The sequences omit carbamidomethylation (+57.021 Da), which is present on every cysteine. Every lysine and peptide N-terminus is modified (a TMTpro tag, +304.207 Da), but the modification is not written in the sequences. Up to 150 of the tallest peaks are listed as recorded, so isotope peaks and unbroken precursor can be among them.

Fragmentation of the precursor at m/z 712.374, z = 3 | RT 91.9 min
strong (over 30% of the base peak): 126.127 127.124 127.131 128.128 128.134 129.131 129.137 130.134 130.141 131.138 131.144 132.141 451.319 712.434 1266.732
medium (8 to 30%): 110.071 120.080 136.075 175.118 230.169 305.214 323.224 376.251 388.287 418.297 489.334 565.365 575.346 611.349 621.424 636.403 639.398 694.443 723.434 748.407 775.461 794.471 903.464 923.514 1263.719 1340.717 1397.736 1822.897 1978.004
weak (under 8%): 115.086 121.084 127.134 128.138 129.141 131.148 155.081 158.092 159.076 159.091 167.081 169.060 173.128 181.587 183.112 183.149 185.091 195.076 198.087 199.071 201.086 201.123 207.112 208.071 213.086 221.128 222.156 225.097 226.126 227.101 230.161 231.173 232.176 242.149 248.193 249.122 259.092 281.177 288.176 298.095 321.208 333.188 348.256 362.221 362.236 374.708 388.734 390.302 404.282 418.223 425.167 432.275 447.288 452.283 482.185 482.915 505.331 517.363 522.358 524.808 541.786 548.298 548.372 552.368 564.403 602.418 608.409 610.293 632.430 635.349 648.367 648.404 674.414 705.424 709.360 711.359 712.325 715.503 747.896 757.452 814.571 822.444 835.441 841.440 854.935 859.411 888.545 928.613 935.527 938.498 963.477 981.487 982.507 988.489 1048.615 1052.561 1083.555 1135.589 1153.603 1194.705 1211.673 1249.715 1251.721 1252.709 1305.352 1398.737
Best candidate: LFASAEETFSHCK, probability 99%
Modified residues: only the fixed ones | Theoretical neutral mass: 2134.1014 Da | Intensity explained: 62% | Bond coverage: 12 of 12 | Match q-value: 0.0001 | Source protein: Protein arginine N-methyltransferase 3 (Prmt3, Q922H1) | Residues: 54-66
Assigned peaks: {"110.071": "immonium H", "120.080": "immonium F", "121.084": "immonium F iso1", "126.127": "reporter ion", "127.124": "reporter ion", "127.131": "reporter ion", "127.134": "reporter ion", "128.128": "reporter ion", "128.134": "reporter ion", "128.138": "reporter ion", "129.131": "reporter ion", "129.137": "reporter ion", "129.141": "reporter ion", "130.134": "reporter ion", "130.141": "reporter ion", "131.138": "reporter ion", "131.144": "reporter ion", "131.148": "reporter ion", "132.141": "reporter ion", "305.214": "tag ion", "374.708": "y3^2", "390.302": "a1", "418.223": "y4^2", "418.297": "b1", "451.319": "y1", "565.365": "b2", "608.409": "a3", "611.349": "y2", "636.403": "b3", "705.424": "b4-H2O", "723.434": "b4", "748.407": "y3", "794.471": "b5", "835.441": "y4", "859.411": "y12^2", "923.514": "b6", "982.507": "y5", "1052.561": "b7", "1083.555": "y6", "1135.589": "b8-H2O", "1153.603": "b8"}

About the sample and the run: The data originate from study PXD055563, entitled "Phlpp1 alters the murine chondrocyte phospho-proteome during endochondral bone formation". This sample is of Mus musculus origin. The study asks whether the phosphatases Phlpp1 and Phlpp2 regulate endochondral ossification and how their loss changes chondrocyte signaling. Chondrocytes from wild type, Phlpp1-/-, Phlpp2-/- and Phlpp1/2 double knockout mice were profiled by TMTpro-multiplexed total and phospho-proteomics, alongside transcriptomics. Sample details: material: chondrocytes; extract: total protein (unenriched); fraction: 11. The proteins were cleaved with trypsin. Instrument for these spectra: Orbitrap Fusion Lumos.